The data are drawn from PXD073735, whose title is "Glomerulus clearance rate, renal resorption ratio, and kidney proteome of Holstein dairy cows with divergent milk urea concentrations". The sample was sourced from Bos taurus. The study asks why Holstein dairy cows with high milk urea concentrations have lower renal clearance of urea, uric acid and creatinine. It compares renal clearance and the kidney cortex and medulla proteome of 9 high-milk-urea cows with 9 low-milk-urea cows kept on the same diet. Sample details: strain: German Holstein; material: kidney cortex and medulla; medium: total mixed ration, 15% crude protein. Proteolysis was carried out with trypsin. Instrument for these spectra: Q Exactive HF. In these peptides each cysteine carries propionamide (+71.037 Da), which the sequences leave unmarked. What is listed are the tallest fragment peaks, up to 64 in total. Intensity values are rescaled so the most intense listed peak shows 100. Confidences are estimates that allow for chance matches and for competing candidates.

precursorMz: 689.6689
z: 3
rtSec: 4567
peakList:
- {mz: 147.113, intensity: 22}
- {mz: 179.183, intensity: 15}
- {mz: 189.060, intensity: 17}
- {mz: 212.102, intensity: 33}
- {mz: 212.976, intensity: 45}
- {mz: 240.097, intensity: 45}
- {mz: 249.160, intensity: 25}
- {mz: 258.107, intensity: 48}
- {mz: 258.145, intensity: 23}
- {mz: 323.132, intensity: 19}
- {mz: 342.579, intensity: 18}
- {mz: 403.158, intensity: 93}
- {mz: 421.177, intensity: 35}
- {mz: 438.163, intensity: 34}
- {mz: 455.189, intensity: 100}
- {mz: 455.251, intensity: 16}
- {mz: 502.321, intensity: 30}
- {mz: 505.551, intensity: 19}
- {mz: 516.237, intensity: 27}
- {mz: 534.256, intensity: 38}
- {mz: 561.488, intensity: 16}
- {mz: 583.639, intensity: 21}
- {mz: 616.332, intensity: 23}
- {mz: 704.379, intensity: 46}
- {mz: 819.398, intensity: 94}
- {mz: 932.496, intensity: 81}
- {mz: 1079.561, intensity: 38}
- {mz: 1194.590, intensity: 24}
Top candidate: EQYIPNQDFLDSDLLEK (prob. 0.99)
Modifications: none
Elemental formula: C92H139N21O33
Mass error: +0.2 ppm
Intensity explained: 74%
Bond coverage: 10 of 16
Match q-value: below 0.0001
Taxon: Bos taurus
Order not fixed by the main ion series: E1-Q2, P5-Q7, S12-D13, L14-E16
Fragment matches:
- y1, 147.113
- int PN, 212.102
- b2-H2O, 240.097
- b2, 258.107
- y2-H2O, 258.145
- b3-H2O, 403.158
- b3, 421.177
- int PNQD, 455.189
- y4, 502.321
- b4-H2O, 516.237
- b4, 534.256
- y6, 704.379
- y7, 819.398
- y8, 932.496
- y9, 1079.561
- y10, 1194.590